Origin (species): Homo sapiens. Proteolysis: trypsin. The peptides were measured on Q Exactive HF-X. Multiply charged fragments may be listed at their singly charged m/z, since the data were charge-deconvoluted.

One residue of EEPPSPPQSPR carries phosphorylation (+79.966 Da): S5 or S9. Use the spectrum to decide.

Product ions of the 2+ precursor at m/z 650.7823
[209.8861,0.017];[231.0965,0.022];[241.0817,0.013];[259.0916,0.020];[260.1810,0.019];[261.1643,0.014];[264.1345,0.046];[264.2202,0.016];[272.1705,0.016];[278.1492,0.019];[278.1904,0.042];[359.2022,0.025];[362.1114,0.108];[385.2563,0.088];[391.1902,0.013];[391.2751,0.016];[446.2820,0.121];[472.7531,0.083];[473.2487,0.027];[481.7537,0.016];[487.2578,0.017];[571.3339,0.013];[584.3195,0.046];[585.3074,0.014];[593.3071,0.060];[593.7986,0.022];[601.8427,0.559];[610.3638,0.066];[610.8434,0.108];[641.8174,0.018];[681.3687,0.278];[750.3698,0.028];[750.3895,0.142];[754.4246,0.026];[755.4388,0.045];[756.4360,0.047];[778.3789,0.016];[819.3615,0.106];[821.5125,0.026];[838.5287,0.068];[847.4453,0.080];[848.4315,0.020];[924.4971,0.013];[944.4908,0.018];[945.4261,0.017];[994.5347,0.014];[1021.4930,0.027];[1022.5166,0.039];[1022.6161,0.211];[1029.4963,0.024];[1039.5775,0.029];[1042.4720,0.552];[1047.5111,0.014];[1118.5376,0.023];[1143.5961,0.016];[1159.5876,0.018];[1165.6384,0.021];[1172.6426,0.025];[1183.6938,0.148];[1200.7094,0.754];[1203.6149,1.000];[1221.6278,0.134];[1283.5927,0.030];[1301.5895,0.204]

Site assignment: S5 (EEPPS[Phospho]PPQSPR). Take y3 at 359.2022, y5 at 584.3195 and y6 at 681.3687: this evidence fits S5 and not S9.

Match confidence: secure, 99%
Peak labels:
231.10	a2
241.08	b2-H2O
259.09	b2
272.17	y2
359.20	y3
362.11	int. PPS[Phospho]
472.75	y9-H3PO4++
487.26	y4
584.32	y5
681.37	y6
750.39	y7-H3PO4
847.45	y8-H3PO4
944.49	y9-H3PO4
945.43	y8
1042.47	y9